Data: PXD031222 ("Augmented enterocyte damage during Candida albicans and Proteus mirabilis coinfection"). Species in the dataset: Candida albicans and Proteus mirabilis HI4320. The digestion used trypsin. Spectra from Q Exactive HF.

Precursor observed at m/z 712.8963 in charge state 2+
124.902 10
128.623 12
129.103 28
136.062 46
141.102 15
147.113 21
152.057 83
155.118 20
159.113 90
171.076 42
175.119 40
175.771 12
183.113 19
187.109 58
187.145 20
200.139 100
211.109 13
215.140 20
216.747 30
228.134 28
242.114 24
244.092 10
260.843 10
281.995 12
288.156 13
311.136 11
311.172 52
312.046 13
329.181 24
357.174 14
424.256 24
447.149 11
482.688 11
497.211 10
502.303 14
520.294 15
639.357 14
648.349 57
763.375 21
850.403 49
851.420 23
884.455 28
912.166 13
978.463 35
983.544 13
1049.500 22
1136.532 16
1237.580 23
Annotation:
147.113	y1
502.303	y4
639.357	y5
884.455	y8
228.134	b2
329.181	b3
129.103	y1-H2O
211.109	b2-NH3
311.172	b3-H2O
424.256	b4-H2O
200.139	a2
Possible sequences: {"NITLVASSHNQIK": "almost certain"}
Formula: C61H105N19O20
Precursor mass error: -0.2 ppm
Share of listed intensity explained: 27%
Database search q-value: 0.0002
Precursor neutral mass: 1423.778 Da